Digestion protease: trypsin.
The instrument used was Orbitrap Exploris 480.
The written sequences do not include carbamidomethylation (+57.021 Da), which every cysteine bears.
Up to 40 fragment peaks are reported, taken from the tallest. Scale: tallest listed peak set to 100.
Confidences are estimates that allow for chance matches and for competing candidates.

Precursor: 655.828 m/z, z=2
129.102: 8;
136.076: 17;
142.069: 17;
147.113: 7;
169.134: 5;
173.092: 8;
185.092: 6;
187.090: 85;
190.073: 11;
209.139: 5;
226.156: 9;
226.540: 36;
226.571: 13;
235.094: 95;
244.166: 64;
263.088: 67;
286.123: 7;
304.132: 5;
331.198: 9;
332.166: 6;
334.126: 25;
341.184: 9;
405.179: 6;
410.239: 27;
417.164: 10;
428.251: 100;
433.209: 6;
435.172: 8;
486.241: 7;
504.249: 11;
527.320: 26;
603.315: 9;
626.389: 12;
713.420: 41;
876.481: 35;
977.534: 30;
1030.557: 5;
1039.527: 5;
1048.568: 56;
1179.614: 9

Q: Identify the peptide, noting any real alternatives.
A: MMATYSVVPSPK
Est. probability: 99%
Alternative assignments: none found

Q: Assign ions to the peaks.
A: 147.113 [y1], 244.166 [y2], 331.198 [y3], 428.251 [y4], 527.320 [y5], 626.389 [y6], 713.420 [y7], 876.481 [y8], 977.534 [y9], 1048.568 [y10], 1179.614 [y11], 263.088 [b2], 334.126 [b3], 435.172 [b4], 129.102 [y1-H2O], 226.156 [y2-H2O], 410.239 [y4-H2O], 1030.557 [y10-H2O], 417.164 [b4-H2O], 235.094 [a2], 173.092 [int AT], 185.092 [int PS], 286.123 [int MAT-H2O], 304.132 [int MAT], 136.076 [imm Y]

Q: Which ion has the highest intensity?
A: m/z 428.251 is y4: the last 4 residues (PSPK), charge 1+.

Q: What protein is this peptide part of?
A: Tubulin beta chain (DAEQUDRAFT_731138, A0A165MI46, Daedalea quercina), residues 163 to 174; number of other genes with the same peptide: 1.

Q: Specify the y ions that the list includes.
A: y1, y2, y3, y4, y5, y6, y7, y8, y9, y10 and y11.

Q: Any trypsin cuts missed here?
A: It has none.